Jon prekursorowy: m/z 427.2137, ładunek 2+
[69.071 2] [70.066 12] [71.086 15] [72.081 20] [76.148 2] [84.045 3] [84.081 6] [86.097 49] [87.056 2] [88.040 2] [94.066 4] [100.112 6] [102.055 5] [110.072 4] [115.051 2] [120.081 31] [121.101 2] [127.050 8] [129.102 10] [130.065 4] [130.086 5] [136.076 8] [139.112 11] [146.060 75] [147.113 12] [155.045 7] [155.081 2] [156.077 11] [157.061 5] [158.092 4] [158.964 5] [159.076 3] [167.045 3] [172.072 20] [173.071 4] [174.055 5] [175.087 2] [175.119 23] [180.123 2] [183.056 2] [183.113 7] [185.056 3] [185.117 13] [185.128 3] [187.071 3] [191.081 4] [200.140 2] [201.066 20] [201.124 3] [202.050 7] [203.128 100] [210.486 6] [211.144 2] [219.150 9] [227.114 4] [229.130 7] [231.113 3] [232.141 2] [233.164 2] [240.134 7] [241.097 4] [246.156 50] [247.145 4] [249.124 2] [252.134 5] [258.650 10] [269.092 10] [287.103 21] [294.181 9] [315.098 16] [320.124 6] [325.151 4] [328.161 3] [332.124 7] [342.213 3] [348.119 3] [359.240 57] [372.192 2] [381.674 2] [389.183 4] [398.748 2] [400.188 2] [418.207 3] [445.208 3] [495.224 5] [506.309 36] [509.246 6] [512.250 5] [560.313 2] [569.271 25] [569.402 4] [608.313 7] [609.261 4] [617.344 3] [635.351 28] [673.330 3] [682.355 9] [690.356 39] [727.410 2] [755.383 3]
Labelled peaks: 147.113 = y1 +K | 294.181 = y2 +F | 512.250 = y3 +W(diox) | 569.271 = y4 +G | 682.355 = y5 +L | 172.072 = b2 +GN | 129.102 = y1-H2O | 130.086 = y1-NH3 | 495.224 = y3-NH3 | 155.045 = b2-NH3 | 325.151 = b4-NH3 | 418.207 = prec-H2O++ | 84.081 = imm. K-NH3 | 86.097 = imm. L/I | 87.056 = imm. N | 120.081 = imm. F
First choice: GNLGW(diox)FK, 75% or something else, 25%
Measured neutral mass: 852.413 Da

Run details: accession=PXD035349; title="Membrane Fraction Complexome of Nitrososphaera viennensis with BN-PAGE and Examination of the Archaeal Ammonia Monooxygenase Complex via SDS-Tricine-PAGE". The material is from Nitrososphaera viennensis EN76. Sample details: strain: EN76; material: membrane fraction; medium: freshwater medium with ammonium chloride and pyruvate; setting: continuous bioreactor culture; extract: n-dodecyl-beta-D-maltoside solubilised membrane proteins, gel bands. The protease used was trypsin. Instrument used: Q Exactive HF. Fragments with a clear isotope pattern were recalculated as singly charged ions.